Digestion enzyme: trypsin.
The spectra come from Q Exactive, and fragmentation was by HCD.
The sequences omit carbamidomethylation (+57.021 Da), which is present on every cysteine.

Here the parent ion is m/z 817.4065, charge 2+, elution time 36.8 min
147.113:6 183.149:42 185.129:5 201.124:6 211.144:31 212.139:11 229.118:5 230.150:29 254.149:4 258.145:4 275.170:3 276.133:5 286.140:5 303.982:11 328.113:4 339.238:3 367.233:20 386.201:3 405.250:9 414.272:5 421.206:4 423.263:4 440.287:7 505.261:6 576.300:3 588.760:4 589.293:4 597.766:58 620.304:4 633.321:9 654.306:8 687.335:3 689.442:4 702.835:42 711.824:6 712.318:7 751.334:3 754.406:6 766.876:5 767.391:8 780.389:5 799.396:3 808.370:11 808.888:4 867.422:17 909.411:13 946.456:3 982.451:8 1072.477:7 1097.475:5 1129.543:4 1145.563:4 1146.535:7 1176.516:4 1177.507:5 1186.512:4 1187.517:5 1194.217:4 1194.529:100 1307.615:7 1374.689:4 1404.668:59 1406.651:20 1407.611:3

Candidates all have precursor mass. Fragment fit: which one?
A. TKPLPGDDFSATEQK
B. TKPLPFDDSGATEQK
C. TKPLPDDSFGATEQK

The peptide is TKPLPDDSFGATEQK (C). Count the b and y ions that match: 15 for A, 16 for B and 20 for C.

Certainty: 99%
Ions assigned: y11 (1194.529), y13 (1404.668), y11++ (597.766), int(PL-CO) (183.149), y13++ (702.835), int(PL) (211.144), b2 (230.150), y8 (867.422), b2-H2O (212.139), y6 (633.321), b7 (767.391), y12++ (654.306), y9 (982.451), y12 (1307.615), b4 (440.287), y1 (147.113), y4 (505.261), int(FGA) (276.133), y10 (1097.475), y7 (780.389), y11-NH3 (1177.507), y14++ (766.876), y11-H2O++ (588.760), b4-NH3 (423.263), y2-NH3 (258.145), int(PDD) (328.113), y11-H2O (1176.516), prec-NH3++ (808.888), b11 (1129.543), y2 (275.170), y5 (576.300), y3-H2O (386.201), int(KPL) (339.238)